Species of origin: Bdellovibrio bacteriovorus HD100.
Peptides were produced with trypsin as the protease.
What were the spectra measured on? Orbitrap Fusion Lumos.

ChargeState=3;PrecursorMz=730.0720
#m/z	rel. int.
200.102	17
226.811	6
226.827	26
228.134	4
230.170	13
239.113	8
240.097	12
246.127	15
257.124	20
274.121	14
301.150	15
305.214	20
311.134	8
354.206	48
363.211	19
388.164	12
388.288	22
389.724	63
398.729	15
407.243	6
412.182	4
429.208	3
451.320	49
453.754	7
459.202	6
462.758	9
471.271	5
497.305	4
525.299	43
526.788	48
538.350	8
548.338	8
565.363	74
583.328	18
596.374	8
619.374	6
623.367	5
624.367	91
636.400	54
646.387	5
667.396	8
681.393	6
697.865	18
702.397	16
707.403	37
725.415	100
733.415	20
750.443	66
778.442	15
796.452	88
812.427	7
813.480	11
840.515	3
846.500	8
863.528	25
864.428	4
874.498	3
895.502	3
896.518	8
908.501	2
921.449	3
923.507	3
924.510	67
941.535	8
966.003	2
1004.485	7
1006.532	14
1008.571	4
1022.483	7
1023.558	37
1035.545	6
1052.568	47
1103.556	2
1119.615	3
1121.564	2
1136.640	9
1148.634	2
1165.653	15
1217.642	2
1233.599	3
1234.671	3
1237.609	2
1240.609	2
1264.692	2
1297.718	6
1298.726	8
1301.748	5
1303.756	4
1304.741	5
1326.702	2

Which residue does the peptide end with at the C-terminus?
Lysine, i.e. K.

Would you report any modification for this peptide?
Yes. To report: a TMTpro tag on the N-terminus, carbamidomethylation on C9 and a TMTpro tag on K14.

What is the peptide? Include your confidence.
(tmtpro)-GYVTAQQIC(cam)LNANK(tmtpro)
Posterior probability: 0.99

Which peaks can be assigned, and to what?
int(AQ) = 200.102 | int(LN) = 228.134 | int(IC(cam)-CO) = 246.127 | int(QQ) = 257.124 | int(IC(cam)) = 274.121 | int(TAQ) = 301.150 | cleaved tag = 305.214 | int(C(cam)LN) = 388.164 | int(TAQQ) = 429.208 | y1 = 451.320 | int(C(cam)LNA) = 459.202 | a2 = 497.305 | b2 = 525.299 | y2-NH3 = 548.338 | y2 = 565.363 | a3 = 596.374 | y3-NH3 = 619.374 | b3 = 624.367 | y3 = 636.400 | b4-H2O = 707.403 | b4 = 725.415 | y4-NH3 = 733.415 | y4 = 750.443 | b5-H2O = 778.442 | b5 = 796.452 | y5-NH3 = 846.500 | y5 = 863.528 | a6 = 896.518 | b6 = 924.510 | y6-NH3 = 1006.532 | y6 = 1023.558 | b7-NH3 = 1035.545 | b7 = 1052.568 | y7-NH3 = 1119.615 | y7 = 1136.640 | b8-NH3 = 1148.634 | b8 = 1165.653 | y8 = 1264.692

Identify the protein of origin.
Uncharacterized protein (Bd1904, Q6MLV0), residues 58 to 71.

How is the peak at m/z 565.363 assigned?
The peak at m/z 565.363 comes from y2, that is, the last 2 residues (NK), charge 1+.

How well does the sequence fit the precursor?
The theoretical value, m/z 730.0728, yields a relative error of -1.2 ppm.

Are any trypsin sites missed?
Zero.